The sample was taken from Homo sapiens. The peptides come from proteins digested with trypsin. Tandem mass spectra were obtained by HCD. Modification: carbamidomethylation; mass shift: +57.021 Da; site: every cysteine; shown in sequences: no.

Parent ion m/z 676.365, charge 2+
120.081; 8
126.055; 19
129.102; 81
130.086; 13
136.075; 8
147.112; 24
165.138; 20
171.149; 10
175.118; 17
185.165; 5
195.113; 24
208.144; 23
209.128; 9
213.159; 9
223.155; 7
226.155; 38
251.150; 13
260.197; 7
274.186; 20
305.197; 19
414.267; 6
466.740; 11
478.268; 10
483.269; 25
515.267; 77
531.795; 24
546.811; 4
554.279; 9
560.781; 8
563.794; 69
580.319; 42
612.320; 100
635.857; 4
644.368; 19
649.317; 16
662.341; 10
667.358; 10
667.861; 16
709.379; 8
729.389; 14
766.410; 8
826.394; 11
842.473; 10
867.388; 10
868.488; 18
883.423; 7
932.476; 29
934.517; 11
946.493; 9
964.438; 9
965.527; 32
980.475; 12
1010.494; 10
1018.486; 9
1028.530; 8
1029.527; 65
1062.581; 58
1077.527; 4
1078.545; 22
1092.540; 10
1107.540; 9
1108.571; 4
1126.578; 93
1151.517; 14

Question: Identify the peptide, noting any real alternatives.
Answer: KPPPPELDM[Oxidation]AIK
Confidence: almost certain

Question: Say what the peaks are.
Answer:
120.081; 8 ?
126.055; 19 ?
129.102; 81 y1-H2O
130.086; 13 y1-NH3
136.075; 8 ?
147.112; 24 y1
165.138; 20 ?
171.149; 10 ?
175.118; 17 ?
185.165; 5 ?
195.113; 24 internal PP
208.144; 23 b2-H2O
209.128; 9 b2-NH3
213.159; 9 ?
223.155; 7 ?
226.155; 38 b2
251.150; 13 ?
260.197; 7 y2
274.186; 20 ?
305.197; 19 b3-H2O
414.267; 6 ?
466.740; 11 y8++
478.268; 10 y4
483.269; 25 y9-CH4SO++
515.267; 77 y9++
531.795; 24 y10-CH4SO++
546.811; 4 ?
554.279; 9 ?
560.781; 8 ?
563.794; 69 y10++
580.319; 42 y11-CH4SO++
612.320; 100 y11++
635.857; 4 ?
644.368; 19 parent-CH4SO++
649.317; 16 internal PPPELD
662.341; 10 ?
667.358; 10 parent-H2O++
667.861; 16 parent-H2O++ iso1
709.379; 8 ?
729.389; 14 ?
766.410; 8 ?
826.394; 11 ?
842.473; 10 ?
867.388; 10 ?
868.488; 18 ?
883.423; 7 ?
932.476; 29 y8
934.517; 11 ?
946.493; 9 ?
964.438; 9 ?
965.527; 32 y9-CH4SO
980.475; 12 ?
1010.494; 10 ?
1018.486; 9 ?
1028.530; 8 ?
1029.527; 65 y9
1062.581; 58 y10-CH4SO
1077.527; 4 ?
1078.545; 22 ?
1092.540; 10 b10
1107.540; 9 ?
1108.571; 4 y10-H2O
1126.578; 93 y10
1151.517; 14 ?

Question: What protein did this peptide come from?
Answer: UPF0690 protein C1orf52 (C1orf52, Q8N6N3), residues 116 to 127.

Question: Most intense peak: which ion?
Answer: m/z 612.320 = y11++; the last 11 residues (PPPPELDMAIK), charge 2+.

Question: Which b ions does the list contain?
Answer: b2 and b10.